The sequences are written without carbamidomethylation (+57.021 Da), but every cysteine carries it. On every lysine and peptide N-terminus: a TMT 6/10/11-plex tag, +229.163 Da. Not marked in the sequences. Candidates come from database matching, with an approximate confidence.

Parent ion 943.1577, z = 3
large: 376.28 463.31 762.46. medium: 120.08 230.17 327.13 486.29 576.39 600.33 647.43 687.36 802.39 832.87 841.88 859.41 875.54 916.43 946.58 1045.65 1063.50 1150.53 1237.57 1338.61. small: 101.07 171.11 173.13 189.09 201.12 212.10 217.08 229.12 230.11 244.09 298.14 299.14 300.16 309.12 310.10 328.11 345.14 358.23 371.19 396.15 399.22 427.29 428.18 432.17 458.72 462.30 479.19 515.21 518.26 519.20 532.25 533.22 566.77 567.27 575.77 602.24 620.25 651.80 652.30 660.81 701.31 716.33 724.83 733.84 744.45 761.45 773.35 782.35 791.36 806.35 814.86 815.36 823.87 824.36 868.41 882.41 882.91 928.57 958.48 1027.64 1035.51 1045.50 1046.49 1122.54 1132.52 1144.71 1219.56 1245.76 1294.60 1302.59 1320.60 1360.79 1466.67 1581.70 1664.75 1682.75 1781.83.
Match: QQNSN[+0.9840]GGFSSTQDTVVALDALSK with an M+1 precursor (fairly confident)
Calculated mass: 2825.4449 Da
Intensity explained: 81%
Annotated peaks:
101.07	Q immonium
120.08	F immonium
171.11	int(VA)
173.13	int(TV-CO)
189.09	int(ST)
201.12	int(TV)
212.10	int(TQ-H2O)
217.08	int(DT)
229.12	int(LD)
230.11	int(TQ)
230.17	tag ion
244.09	int(QD)
300.16	int(ALD)
327.13	int(TQD-H2O)
345.14	int(TQD)
358.23	b1
371.19	int(ALDA)
376.28	y1
399.22	int(VALD)
432.17	int(STQD)
463.31	y2
486.29	b2
576.39	y3
600.33	b3
647.43	y4
687.36	b4
744.45	y5-H2O
762.46	y5
802.39	b5
859.41	b6
875.54	y6
916.43	b7
928.57	y7-H2O
946.58	y7
1027.64	y8-H2O
1035.51	a8
1045.65	y8
1063.50	b8
1122.54	a9
1132.52	b9-H2O
1144.71	y9
1150.53	b9
1219.56	b10-H2O
1237.57	b10
1245.76	y10
1320.60	b11-H2O
1338.61	b11
1360.79	y11
1466.67	b12
1581.70	b13
1664.75	b14-H2O
1682.75	b14
1781.83	b15

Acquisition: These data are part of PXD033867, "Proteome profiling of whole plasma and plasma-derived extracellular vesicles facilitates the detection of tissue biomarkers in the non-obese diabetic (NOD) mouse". The sample was obtained from Mus musculus. Conditions of this sample: strain: NOD; fraction: HiRIEF fraction 01. Cleavage enzyme: trypsin. Setup: Q Exactive HF, HCD.